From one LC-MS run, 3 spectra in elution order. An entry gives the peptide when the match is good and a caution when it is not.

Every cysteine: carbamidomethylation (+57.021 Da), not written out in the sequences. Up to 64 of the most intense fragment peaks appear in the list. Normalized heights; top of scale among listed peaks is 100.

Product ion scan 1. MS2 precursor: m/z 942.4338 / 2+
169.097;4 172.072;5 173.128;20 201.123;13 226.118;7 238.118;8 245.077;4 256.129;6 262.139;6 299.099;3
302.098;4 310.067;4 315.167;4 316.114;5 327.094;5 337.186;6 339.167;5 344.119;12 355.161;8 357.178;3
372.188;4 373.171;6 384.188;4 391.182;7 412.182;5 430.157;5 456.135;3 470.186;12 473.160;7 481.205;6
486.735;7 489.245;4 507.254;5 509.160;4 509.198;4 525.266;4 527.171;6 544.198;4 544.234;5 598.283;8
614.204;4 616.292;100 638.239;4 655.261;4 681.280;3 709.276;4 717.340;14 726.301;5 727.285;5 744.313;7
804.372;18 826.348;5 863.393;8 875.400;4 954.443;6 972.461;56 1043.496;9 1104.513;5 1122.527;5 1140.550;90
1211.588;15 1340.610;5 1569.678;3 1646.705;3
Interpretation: SLNGGDEAPAPASTPQEDK, probability 99%
Precursor mass error: -0.8 ppm
Explained peaks: 262.139 (y2 +DK), 391.182 (y3 +E), 616.292 (y5 +PQ), 717.340 (y6 +T), 804.372 (y7 +S), 875.400 (y8 +A), 972.461 (y9 +P), 486.735 (y9^2), 1043.496 (y10 +A), 1140.550 (y11 +P), 1211.588 (y12 +A), 201.123 (b2 +SL), 315.167 (b3 +N), 372.188 (b4 +G), 544.234 (b6 +GD), 744.313 (b8 +EA), 373.171 (y3-H2O), 598.283 (y5-H2O), 954.443 (y9-H2O), 355.161 (b4-NH3), 412.182 (b5-NH3), 655.261 (b7-H2O), 726.301 (b8-H2O), 727.285 (b8-NH3), 173.128 (a2), 169.097 (internal AP), 172.072 (internal NG), 226.118 (internal PQ), 238.118 (internal PAS-H2O), 245.077 (internal DE), 256.129 (internal PAS), 302.098 (internal GDE), 316.114 (internal DEA), 337.186 (internal APAP), 344.119 (internal NGGD), 357.178 (internal PAST), 470.186 (internal PQED), 525.266 (internal PAPAST)

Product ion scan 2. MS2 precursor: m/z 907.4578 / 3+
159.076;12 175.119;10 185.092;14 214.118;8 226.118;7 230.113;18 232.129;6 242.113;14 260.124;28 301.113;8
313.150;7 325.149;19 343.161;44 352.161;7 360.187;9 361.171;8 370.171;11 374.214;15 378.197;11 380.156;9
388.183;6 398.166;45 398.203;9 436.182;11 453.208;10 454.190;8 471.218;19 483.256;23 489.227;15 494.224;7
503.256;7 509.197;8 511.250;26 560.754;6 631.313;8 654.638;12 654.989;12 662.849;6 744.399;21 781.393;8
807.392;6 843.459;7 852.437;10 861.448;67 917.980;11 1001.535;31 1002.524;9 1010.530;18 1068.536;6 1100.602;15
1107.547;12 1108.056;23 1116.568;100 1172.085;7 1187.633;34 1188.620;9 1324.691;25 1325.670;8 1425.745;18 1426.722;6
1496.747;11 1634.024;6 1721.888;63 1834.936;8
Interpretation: TGTTQPN[Deamidated]GQIPQATHSVSAVLQEAQR, probability 99%
Precursor mass error: -0.4 ppm
Explained peaks: 175.119 (y1 +R), 374.214 (y3 +AQ), 503.256 (y4 +E), 631.313 (y5 +Q), 744.399 (y6 +L), 843.459 (y7 +V), 1001.535 (y9 +SA), 1100.602 (y10 +V), 1187.633 (y11 +S), 1324.691 (y12 +H), 662.849 (y12^2), 1425.745 (y13 +T), 1721.888 (y16 +PQA), 861.448 (y16^2), 1010.530 (y19^2 +GQI), 1116.568 (y21^2 +PN[Deamidated]), 159.076 (b2 +TG), 260.124 (b3 +T), 361.171 (b4 +T), 489.227 (b5 +Q), 852.437 (y16-H2O^2), 1108.056 (y21-NH3^2), 1172.085 (y22-NH3^2), 242.113 (b3-H2O), 343.161 (b4-H2O), 471.218 (b5-H2O), 232.129 (a3), 226.118 (internal QP), 230.113 (internal TQ), 301.113 (internal N[Deamidated]GQ), 388.183 (internal GTTQ), 398.166 (internal QPN[Deamidated]G), 398.203 (internal PQAT), 511.250 (internal PN[Deamidated]GQI)

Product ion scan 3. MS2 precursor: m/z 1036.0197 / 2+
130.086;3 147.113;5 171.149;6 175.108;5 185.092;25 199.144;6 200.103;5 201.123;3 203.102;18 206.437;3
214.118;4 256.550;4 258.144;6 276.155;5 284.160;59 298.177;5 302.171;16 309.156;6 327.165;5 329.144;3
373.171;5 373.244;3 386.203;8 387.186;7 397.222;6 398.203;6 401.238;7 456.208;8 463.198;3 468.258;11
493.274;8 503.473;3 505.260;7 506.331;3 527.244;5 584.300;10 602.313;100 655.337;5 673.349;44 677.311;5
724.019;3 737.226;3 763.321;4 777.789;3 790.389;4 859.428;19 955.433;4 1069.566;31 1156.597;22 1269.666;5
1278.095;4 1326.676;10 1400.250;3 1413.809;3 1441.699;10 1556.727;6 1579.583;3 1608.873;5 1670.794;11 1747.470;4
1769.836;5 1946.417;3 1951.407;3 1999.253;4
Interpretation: TTVVN[Deamidated]DNGLSPIWAPTQEK, probability 80%; alternatively TTVVNDN[Deamidated]GLSPIWAPTQEK, probability 20%
The doubt is over which residue is modified.
Explained peaks, assuming the first: 147.113 (y1 +K), 276.155 (y2 +E), 505.260 (y4 +TQ), 602.313 (y5 +P), 673.349 (y6 +A), 859.428 (y7 +W), 1069.566 (y9 +PI), 1156.597 (y10 +S), 1670.794 (y15), 203.102 (b2 +TT), 302.171 (b3 +V), 401.238 (b4 +V), 130.086 (y1-NH3), 258.144 (y2-H2O), 386.203 (y3-H2O), 387.186 (y3-NH3), 584.300 (y5-H2O), 655.337 (y6-H2O), 185.092 (b2-H2O), 284.160 (b3-H2O), 175.108 (a2), 373.244 (a4), 171.149 (internal VV-CO), 199.144 (internal VV), 201.123 (internal TV), 298.177 (internal LSP), 309.156 (internal PTQ-H2O), 327.165 (internal PTQ), 397.222 (internal PIW), 398.203 (internal APTQ), 456.208 (internal PTQE), 468.258 (internal PIWA)

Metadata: In terms of species, the sample is from Homo sapiens. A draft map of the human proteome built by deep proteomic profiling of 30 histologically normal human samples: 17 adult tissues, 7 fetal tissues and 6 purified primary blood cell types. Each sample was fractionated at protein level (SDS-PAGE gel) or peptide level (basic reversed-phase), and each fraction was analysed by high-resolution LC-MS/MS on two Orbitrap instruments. Sample details: clinical group: histologically normal; time: adult; material: B cells; extract: basic reversed-phase peptide fractionation; method: basic reversed-phase fractionation, LTQ Orbitrap Elite; fraction: 11. The proteins underwent trypsin digestion. Precursors were fragmented using HCD.